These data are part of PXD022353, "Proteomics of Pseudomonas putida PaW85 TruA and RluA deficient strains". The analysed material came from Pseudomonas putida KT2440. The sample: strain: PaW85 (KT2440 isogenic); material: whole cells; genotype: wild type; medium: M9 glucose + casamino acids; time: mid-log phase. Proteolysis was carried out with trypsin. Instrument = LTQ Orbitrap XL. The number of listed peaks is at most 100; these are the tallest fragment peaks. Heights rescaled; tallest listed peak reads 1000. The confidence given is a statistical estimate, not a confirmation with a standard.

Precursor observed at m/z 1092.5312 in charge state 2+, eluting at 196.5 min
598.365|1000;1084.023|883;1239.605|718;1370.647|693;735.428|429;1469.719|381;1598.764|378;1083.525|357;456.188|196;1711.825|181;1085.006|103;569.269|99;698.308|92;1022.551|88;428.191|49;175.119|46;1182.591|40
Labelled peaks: 175.119 = y1 +R, 598.365 = y5, 735.428 = y6 +H, 1022.551 = y9 +GMV, 1182.591 = y10 +C[+57.0215], 1239.605 = y11 +G, 1370.647 = y12 +M, 1469.719 = y13 +V, 1598.764 = y14 +E, 1711.825 = y15 +L, 456.188 = b4-NH3, 569.269 = b5-NH3, 698.308 = b6-NH3, 1083.525 = p-H2O 2+, 1084.023 = p-NH3 2+
Assignment: QTGWLEVMGC[+57.0215]GMVHPNVLR
Reliability: confident
Theoretical neutral mass: 2183.0438 Da | Precursor error: +1.8 ppm | Intensity explained: 97% | Protein match: Phenylalanine--tRNA ligase alpha subunit (pheS, Q88K23) | Position in protein: 274-292 | Taxon: Pseudomonas putida